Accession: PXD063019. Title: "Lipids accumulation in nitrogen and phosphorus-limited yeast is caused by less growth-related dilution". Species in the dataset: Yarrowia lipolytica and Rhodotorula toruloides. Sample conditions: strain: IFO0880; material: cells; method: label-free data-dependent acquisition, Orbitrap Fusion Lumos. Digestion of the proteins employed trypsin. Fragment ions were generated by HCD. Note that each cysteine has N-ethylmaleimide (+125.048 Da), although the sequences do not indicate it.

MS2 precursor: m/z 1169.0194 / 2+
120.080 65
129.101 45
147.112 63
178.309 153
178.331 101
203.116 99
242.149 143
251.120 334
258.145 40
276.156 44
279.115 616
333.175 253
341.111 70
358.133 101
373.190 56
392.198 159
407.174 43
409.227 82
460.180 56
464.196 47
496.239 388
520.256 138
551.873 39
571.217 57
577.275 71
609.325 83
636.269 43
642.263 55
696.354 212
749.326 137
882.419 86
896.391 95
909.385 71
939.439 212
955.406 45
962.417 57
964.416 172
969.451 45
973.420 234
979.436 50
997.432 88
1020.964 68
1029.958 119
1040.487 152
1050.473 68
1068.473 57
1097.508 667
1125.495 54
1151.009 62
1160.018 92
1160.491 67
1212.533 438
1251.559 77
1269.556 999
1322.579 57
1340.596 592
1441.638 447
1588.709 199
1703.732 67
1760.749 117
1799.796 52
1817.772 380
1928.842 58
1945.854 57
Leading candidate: FMIQGGDFTAGN(+0.98)GTGGESIYGEK - high, 99%
Precursor mass error: -1.0 ppm
Backbone bonds with an ion: 20 of 22
Precursor neutral mass: 2336.024 Da
Residues the ladder does not order: F1-M2, G16-E17
Peak annotations:
147.112 y1 +K
276.156 y2 +E
333.175 y3 +G
496.239 y4 +Y
609.325 y5 +I
696.354 y6 +S
882.419 y8 +GE
939.439 y9 +G
1040.487 y10 +T
1097.508 y11 +G
1212.533 y12 +N(+0.98)
1269.556 y13 +G
1340.596 y14 +A
1441.638 y15 +T
1588.709 y16 +F
1703.732 y17 +D
1760.749 y18 +G
1817.772 y19 +G
909.385 y19++
1945.854 y20 +Q
973.420 y20++
1029.958 y21++ +I
279.115 b2 +FM
392.198 b3 +I
520.256 b4 +Q
577.275 b5 +G
749.326 b7 +GD
896.391 b8 +F
997.432 b9 +T
1068.473 b10 +A
1125.495 b11 +G
129.101 y1-H2O
258.145 y2-H2O
1322.579 y14-H2O
964.416 y20-H2O++
1020.964 y21-H2O++
979.436 b9-H2O
1050.473 b10-H2O
251.120 a2
969.451 a9
1160.018 prec-H2O++
1160.491 prec-NH3++
242.149 int. IQ
358.133 int. QGGD
373.190 int. MIQ
120.080 imm. F